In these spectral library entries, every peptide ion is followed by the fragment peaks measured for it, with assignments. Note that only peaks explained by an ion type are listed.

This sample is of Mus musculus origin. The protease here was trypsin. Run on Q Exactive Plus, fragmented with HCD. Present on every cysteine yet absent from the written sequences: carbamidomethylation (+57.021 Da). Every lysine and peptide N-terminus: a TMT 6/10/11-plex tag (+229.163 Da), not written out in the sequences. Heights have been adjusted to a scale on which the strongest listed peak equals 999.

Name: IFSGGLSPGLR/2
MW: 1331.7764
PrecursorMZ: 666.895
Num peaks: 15
112.087 44 imm(R-NH3)
120.081 146 imm(F)
158.092 87 y1-NH3
175.118 383 y1
230.169 999 cleaved tag
268.164 36 int PGL
315.258 225 a1
343.253 305 b1
425.249 137 y4-NH3
442.274 61 y4
490.318 130 b2
691.394 91 b5
804.475 60 b6
891.509 63 b7
990.529 95 y10
Confidence in the match: 0.99

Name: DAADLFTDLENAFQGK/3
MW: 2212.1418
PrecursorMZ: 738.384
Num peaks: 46
101.071 27 imm(Q)
102.055 37 imm(E)
120.080 999 imm(F)
158.092 58 int NA-CO
186.086 70 int NA
199.070 30 int TD-H2O
201.122 118 int DL-CO
217.081 57 int TD
226.081 52 int EN-H2O
229.117 58 int DL
230.169 346 cleaved tag
231.112 116 int FT-H2O
243.133 84 int LE
244.092 42 int EN
249.121 27 int FT
276.132 40 int FQ
315.128 58 int ENA
330.163 30 int TDL
345.195 87 b1
346.138 73 int FTD-H2O
357.175 27 int LEN
358.159 32 int DLE
364.148 49 int FTD
376.274 259 y1
416.232 96 b2
433.295 799 y2
487.269 116 b3
543.344 42 y3-H2O
544.327 148 y3-NH3
561.353 397 y3
602.295 829 b4
687.384 34 a5
708.420 340 y4
715.378 739 b5
779.457 96 y5
834.451 36 a6
862.446 230 b6
876.472 31 y6-NH3
893.499 83 y6
945.482 40 b7-H2O
963.495 46 b7
1022.543 27 y7
1060.509 29 b8-H2O
1078.519 337 b8
1191.601 50 b9
1320.648 29 b10
Confidence in the match: 0.99

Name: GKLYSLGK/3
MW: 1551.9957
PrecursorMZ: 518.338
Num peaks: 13
136.075 66 imm(Y)
230.169 999 cleaved tag
322.727 72 b2^2
376.274 226 y1
379.269 137 b3^2
433.296 210 y2
460.800 157 b4^2
504.316 166 b5^2
546.379 103 y3
560.857 49 b6^2
633.410 152 y4
796.474 100 y5
909.557 53 y6
Confidence in the match: 0.99